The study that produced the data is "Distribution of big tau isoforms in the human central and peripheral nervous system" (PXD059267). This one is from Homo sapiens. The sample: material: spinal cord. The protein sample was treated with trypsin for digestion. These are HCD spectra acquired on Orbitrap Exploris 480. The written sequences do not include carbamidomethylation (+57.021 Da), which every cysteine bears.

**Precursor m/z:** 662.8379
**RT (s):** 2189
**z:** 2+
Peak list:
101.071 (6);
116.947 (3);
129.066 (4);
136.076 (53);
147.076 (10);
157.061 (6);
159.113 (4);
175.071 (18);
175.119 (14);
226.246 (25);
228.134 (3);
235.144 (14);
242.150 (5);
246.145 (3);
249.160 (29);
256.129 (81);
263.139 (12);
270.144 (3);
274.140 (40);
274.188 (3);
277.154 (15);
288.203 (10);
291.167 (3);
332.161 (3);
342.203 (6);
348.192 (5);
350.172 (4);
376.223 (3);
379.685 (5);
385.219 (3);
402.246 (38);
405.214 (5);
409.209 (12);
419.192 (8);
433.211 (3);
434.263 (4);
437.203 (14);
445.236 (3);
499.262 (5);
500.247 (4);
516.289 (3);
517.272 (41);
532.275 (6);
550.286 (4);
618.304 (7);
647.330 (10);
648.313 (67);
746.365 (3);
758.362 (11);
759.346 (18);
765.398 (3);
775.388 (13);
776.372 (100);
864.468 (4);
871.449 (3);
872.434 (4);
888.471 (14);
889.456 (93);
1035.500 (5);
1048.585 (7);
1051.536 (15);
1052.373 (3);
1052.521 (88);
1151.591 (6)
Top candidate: SSVYLQMNNLR
Probability correct: 99%
Other possibilities: none close
Theoretical neutral mass: 1323.6605 Da | Residues whose order the peaks leave open: none
Peak labels: 256.129 b3-H2O | 136.076 imm. Y | 274.140 b3 | 402.246 y3 | 175.071 b2 | 1051.536 y8 | 437.203 b4 | 888.471 y7 | 175.119 y1 | 775.388 y6 | 409.209 a4 | 758.362 y6-NH3 | 647.330 y5 | 147.076 a2 | 288.203 y2 | 419.192 b4-H2O | 157.061 b2-H2O | 101.071 imm. Q | 532.275 b5-H2O | 379.685 y6-NH3^2 | 405.214 internal YLQ | 499.262 y4-NH3 | 550.286 b5 | 350.172 internal SVY | 332.161 internal SVY-H2O | 385.219 y3-NH3 | 246.145 a3 | 376.223 internal VYL | 516.289 y4 | 871.449 y7-NH3